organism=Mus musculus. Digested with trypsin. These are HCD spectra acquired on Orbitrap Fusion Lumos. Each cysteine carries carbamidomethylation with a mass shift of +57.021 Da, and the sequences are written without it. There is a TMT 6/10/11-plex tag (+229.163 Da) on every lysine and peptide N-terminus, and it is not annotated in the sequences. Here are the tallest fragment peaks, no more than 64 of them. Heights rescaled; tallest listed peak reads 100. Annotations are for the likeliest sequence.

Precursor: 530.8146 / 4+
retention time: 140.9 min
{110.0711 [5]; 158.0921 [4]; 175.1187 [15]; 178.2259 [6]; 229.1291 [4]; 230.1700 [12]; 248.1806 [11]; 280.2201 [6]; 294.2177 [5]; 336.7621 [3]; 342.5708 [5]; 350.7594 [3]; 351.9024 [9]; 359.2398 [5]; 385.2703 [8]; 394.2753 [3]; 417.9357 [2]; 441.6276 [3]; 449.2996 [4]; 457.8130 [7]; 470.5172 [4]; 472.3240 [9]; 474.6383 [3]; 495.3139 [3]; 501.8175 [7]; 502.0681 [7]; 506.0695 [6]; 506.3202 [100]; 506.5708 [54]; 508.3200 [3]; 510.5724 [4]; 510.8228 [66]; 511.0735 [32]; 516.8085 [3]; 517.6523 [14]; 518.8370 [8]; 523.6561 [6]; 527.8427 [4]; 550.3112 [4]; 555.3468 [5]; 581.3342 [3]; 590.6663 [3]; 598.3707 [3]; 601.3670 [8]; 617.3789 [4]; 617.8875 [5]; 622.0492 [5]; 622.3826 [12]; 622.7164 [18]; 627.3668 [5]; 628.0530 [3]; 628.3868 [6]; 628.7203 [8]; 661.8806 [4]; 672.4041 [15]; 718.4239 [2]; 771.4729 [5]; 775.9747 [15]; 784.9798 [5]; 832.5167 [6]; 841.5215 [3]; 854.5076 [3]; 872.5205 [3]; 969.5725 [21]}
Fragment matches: 175.1187 y1 +R, 359.2398 y3 +LA, 472.3240 y4 +L, 601.3670 y5 +E, 672.4041 y6 +A, 771.4729 y7 +V, 872.5205 y8 +T, 969.5725 y9 +P, 627.3668 y11++ +QR, 294.2177 b1++ +K, 350.7594 b2++ +L, 550.3112 b10+++, 158.0921 y1-NH3, 229.1291 y2-NH3, 854.5076 y8-H2O, 661.8806 y12-H3PO4++, 718.4239 y13-H3PO4++, 385.2703 b3-H3PO4++, 449.2996 b4-H3PO4++, 775.9747 b10-H3PO4++, 832.5167 b11-H3PO4++, 506.3202 p-H3PO4++++, 230.1700 intact tag, 506.5708 p-H3PO4++++ 13C
Sequences that fit: {"KLS[Phospho]QRPTVAELLAR": "99%"}
Share of listed intensity explained: 50%
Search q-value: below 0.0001
Protein: Phosphatase and actin regulator 4 (Phactr4, Q501J7)
Position in protein: 618-631
Organism: Mus musculus
Observed mass: 2119.229 Da